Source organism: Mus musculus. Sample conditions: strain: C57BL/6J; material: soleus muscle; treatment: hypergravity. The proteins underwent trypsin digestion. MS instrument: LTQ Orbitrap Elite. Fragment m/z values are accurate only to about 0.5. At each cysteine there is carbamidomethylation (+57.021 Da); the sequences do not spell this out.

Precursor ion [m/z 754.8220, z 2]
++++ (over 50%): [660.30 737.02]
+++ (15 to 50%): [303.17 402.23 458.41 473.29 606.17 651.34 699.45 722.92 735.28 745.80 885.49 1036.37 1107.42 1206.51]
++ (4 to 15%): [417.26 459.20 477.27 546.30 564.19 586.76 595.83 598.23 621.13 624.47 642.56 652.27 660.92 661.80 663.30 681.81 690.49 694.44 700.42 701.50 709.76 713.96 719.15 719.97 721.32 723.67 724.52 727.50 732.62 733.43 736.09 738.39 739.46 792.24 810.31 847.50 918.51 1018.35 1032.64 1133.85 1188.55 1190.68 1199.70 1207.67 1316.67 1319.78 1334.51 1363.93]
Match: [+42.0106]-M[+15.9949]EGTM[+15.9949]EGPEAVQR
Confidence: 99%
Theoretical neutral mass: 1507.6283 Da; Precursor error: +0.8 ppm; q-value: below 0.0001; Taxon: Mus musculus; Residues the ladder does not order: G3-T4, E6-G7, P8-E9
Ion assignments: 303.17 (y2); 402.23 (y3); 473.29 (y4); 699.45 (y6); 885.49 (y8); 1032.64 (y9); 1190.68 (y11); 595.83 (y11(2+)); 660.30 (y12(2+)); 477.27 (b4); 810.31 (b7); 1036.37 (b9); 1107.42 (b10); 1206.51 (b11); 1334.51 (b12); 738.39 (y7-H2O); 586.76 (y11-H2O(2+)); 651.34 (y12-H2O(2+)); 606.17 (b5-H2O); 735.28 (b6-H2O); 792.24 (b7-H2O); 1018.35 (b9-H2O); 1188.55 (b11-H2O); 1316.67 (b12-H2O); 745.80 (parent-H2O(2+)); 700.42 (y6 isotope); 736.09 (b6-H2O isotope); 1207.67 (b11 isotope)